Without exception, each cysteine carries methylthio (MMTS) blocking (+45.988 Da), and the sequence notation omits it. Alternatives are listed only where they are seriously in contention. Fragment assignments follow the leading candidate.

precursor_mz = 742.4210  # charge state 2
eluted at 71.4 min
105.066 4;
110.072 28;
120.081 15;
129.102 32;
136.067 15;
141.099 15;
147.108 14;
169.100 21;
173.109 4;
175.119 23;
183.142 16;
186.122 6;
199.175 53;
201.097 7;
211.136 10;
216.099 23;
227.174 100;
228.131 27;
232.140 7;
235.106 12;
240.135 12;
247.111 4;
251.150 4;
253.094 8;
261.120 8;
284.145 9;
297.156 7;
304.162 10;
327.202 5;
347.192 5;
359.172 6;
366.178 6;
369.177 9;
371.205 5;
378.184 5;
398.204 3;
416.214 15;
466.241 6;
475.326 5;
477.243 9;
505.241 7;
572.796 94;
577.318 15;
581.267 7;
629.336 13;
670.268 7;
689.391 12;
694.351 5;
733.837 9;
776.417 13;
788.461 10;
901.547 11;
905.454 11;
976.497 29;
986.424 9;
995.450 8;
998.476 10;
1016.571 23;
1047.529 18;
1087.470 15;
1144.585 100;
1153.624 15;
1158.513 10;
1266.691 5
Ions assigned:
y4 475.326
y7 +GED 776.417
y8 +E 905.454
y9 +A 976.497
y10 +A 1047.529
y11 +P 1144.585
y11++ 572.796
y12++ +I 629.336
b2 +LL 227.174
y1-H2O 129.102
int PAA 240.135
int PAAE 369.177
Assignment: LLIPAAEGEDSLKK (confident)
Chemical formula: C66H114N16O22
Calculated monoisotopic mass: 1482.8294 Da
Precursor mass error: -1.3 ppm
Cleavages seen: 7 of 13
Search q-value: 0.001
Neutral mass: 1482.827 Da
Likely co-fragmented peptide: SQIHDIVLVGGSTR [z=2] - y1 175.119, b2 216.099, b4 466.241, y5 477.243, b5 581.267, y7 689.391, b6 694.351, y8 788.461, y9 901.547, y10 1016.571

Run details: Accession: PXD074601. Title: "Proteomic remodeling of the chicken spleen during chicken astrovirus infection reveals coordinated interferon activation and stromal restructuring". Species sampled: Gallus gallus. Conditions of this sample: strain: specific-pathogen-free White Leghorn; material: spleen; time: 4 days post-infection. Proteins were digested with trypsin. What were the spectra measured on? Q Exactive.